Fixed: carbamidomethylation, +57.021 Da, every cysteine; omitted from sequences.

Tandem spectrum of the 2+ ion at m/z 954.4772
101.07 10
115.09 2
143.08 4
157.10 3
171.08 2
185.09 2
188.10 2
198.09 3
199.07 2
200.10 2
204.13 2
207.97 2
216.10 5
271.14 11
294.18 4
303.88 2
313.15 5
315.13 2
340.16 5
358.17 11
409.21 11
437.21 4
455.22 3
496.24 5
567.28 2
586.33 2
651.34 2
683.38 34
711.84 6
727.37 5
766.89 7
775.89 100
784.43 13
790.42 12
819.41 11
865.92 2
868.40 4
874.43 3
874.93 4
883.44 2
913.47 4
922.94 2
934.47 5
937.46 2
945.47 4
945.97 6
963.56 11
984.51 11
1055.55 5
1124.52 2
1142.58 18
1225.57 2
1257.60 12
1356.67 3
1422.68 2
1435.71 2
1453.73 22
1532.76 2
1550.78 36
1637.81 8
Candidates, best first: {"AAQSPPVDSAAETPPREGK": "99%"}
Matched intensity: 88% | Bond coverage: 14 of 18 | Organism: Homo sapiens | Observed mass: 1906.940 Da | Residues whose order the peaks leave open: P15-E17, G18-K19
Peak labels:
Q immonium 101.07
a2 115.09
b2 143.08
internal SP-CO 157.10
internal SP 185.09
internal QS-CO 188.10
internal QS-H2O 198.09
internal AQ 200.10
y2 204.13
internal QS 216.10
b3 271.14
internal PPV 294.18
internal QSP 313.15
b4-H2O 340.16
b4 358.17
internal PPVD 409.21
b5-H2O 437.21
b5 455.22
internal PPVDS 496.24
internal PPVDSA 567.28
y5 586.33
b7 651.34
y6 683.38
y14++ 727.37
y15-H2O++ 766.89
y15++ 775.89
y7 784.43
y16++ 819.41
y17-H2O++ 874.43
y17-NH3++ 874.93
y17++ 883.44
y8 913.47
precursor-H2O++ 945.47
precursor-H2O++ isotope 945.97
y9 984.51
y10 1055.55
b12 1124.52
y11 1142.58
b13 1225.57
y12 1257.60
y13 1356.67
y14-H2O 1435.71
y14 1453.73
y15-H2O 1532.76
y15 1550.78
y16 1637.81

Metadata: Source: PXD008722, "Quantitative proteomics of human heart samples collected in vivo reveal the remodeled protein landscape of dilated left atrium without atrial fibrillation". Source organism: Homo sapiens. Conditions of this sample: material: right atrium biopsy; clinical group: mitral valve regurgitation; fraction: 8. Proteolysis was carried out with trypsin. The measurements used Q Exactive as the mass spectrometer and HCD for fragmentation.